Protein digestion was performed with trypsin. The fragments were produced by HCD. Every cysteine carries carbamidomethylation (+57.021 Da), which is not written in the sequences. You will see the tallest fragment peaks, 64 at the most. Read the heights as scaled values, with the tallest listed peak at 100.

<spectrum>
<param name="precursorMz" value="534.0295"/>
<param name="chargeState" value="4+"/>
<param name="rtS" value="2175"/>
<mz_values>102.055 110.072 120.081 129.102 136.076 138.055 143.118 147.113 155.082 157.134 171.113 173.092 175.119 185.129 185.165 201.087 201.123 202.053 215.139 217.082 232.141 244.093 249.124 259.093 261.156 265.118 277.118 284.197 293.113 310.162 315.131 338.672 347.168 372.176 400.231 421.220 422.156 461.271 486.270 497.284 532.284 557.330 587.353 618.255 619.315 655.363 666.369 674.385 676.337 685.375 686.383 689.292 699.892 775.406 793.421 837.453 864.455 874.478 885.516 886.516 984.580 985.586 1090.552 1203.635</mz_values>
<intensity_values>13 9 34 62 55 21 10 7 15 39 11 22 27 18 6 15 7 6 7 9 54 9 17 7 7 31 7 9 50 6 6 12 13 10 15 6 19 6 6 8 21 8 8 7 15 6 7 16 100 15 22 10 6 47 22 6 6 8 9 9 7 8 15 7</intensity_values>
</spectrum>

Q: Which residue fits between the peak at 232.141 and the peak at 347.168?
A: Delta = 115.027; match: aspartate (D) (residue mass 115.027).

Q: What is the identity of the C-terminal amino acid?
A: Arginine, written R.

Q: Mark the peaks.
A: 175.12 -> y1 +R, 232.14 -> y2 +G, 347.17 -> y3 +D, 532.28 -> y5 +GK, 619.32 -> y6 +S, 310.16 -> y6 2+, 676.34 -> y7 +G, 338.67 -> y7 2+, 775.41 -> y8 +V, 874.48 -> y9 +V, 1090.55 -> y11 +SE, 1203.64 -> y12 +L, 666.37 -> y13 2+ +K, 185.13 -> b2 +LA, 689.29 -> b6, 157.13 -> a2, 102.06 -> immonium E

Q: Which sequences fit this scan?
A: LAM(ox)ENNIKLSEVVGSGKDGR (confident, 99%)